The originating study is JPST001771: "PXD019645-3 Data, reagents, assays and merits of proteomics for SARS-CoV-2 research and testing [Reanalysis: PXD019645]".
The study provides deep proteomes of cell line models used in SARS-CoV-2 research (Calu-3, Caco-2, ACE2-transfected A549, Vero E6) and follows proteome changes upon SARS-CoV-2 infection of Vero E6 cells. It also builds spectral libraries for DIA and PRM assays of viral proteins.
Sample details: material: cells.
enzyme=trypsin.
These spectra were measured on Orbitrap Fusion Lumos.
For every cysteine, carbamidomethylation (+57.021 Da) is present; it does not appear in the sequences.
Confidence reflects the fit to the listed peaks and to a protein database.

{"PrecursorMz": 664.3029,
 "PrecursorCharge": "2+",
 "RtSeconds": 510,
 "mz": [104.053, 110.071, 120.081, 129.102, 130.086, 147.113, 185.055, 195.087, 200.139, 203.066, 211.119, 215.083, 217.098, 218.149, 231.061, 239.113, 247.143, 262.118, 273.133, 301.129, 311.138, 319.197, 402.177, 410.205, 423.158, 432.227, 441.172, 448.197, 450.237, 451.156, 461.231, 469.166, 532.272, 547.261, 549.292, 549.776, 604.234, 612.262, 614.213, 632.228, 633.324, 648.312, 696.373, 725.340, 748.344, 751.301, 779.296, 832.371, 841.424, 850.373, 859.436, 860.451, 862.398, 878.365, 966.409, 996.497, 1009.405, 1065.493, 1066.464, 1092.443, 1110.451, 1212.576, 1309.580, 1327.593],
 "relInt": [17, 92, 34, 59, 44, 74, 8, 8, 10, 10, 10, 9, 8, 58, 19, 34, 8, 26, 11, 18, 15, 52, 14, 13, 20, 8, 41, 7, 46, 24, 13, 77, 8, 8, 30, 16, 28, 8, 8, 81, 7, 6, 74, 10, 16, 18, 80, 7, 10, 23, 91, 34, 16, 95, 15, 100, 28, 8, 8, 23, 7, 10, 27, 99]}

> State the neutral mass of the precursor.
1326.591 Da [(m/z − 1.00728) × 2].

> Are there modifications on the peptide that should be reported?
No, there is none to report.

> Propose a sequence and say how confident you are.
1) DDTHYFVMTAK: 99%

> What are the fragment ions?
104.053 = immonium M | 110.071 = immonium H | 120.081 = immonium F | 129.102 = y1-H2O | 130.086 = y1-NH3 | 147.113 = y1 | 200.139 = y2-H2O | 203.066 = a2 | 211.119 = int. TH-CO | 218.149 = y2 | 231.061 = b2 | 239.113 = int. TH | 247.143 = int. FV | 273.133 = int. HY-CO | 301.129 = int. HY | 311.138 = int. YF | 319.197 = y3 | 402.177 = int. THY | 410.205 = int. YFV | 432.227 = y4-H2O | 441.172 = a4 | 448.197 = int. HYF | 450.237 = y4 | 451.156 = b4-H2O | 469.166 = b4 | 547.261 = int. HYFV | 604.234 = a5 | 614.213 = b5-H2O | 632.228 = b5 | 696.373 = y6 | 751.301 = a6 | 779.296 = b6 | 841.424 = y7-H2O | 850.373 = a7 | 859.436 = y7 | 878.365 = b7 | 996.497 = y8 | 1009.405 = b8 | 1092.443 = b9-H2O | 1110.451 = b9 | 1212.576 = y10 | 1327.593 = precursor

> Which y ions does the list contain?
y1, y2, y3, y4, y6, y7, y8 and y10.